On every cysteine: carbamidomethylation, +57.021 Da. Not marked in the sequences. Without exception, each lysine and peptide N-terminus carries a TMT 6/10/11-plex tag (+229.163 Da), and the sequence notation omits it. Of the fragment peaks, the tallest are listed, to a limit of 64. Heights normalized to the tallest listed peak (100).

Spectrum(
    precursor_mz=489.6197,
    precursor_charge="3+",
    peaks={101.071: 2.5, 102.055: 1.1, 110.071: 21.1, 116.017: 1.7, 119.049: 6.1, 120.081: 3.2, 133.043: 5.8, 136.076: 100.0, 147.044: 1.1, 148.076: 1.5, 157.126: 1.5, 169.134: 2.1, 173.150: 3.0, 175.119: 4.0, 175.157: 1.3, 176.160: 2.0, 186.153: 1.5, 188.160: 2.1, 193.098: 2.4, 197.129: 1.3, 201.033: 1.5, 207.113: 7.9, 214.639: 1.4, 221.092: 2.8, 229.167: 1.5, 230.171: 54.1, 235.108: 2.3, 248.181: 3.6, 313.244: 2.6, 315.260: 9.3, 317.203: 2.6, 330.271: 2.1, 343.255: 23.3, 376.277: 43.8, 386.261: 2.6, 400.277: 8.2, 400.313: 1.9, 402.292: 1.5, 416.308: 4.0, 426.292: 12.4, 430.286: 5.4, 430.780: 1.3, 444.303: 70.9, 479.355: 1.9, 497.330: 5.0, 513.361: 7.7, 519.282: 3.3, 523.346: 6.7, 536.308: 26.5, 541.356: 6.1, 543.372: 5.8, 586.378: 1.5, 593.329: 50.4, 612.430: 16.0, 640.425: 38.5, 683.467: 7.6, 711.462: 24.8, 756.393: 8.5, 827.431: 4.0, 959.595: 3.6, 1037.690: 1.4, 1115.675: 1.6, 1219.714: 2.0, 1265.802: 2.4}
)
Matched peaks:
- Y immonium, 136.076
- b2, 444.303
- tag ion, 230.171
- y3, 593.329
- y1, 376.277
- b4, 640.425
- y2, 536.308
- b5, 711.462
- b1, 343.255
- a4, 612.430
- b2-H2O, 426.292
- a1, 315.260
- y4, 756.393
- internal AY-CO, 207.113
- a3, 513.361
- a5, 683.467
- b3-H2O, 523.346
- b3, 541.356
- C(cam) immonium, 133.043
- y5, 827.431
- a2, 416.308
- y2-NH3, 519.282
- internal YG, 221.092
- internal YG-CO, 193.098
- internal AY, 235.108
- internal PV-CO, 169.134
- internal PV, 197.129
Shortlist:
* LTPVAYGCK [99%]
Mods: only the fixed ones; Precursor mass error: +0.3 ppm; Intensity explained: 83%; Bond coverage: 8 of 8; Neutral mass: 1465.837 Da

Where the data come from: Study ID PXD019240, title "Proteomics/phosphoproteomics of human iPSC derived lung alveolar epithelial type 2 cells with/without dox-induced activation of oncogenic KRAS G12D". Source organism: Homo sapiens. Sample conditions: strain: iPSC line with NKX2-1 GFP and SFTPC tdTomato reporters; material: iPSC-derived alveolar epithelial type 2 cells; genotype: doxycycline-inducible KRAS G12D in AAVS1; extract: whole proteome; tmt mix: doxycycline vs vehicle. The enzyme used for digestion was trypsin. Data acquired on Q Exactive HF-X. Fragment peaks have been charge-reduced to 1+ wherever their charge could be determined.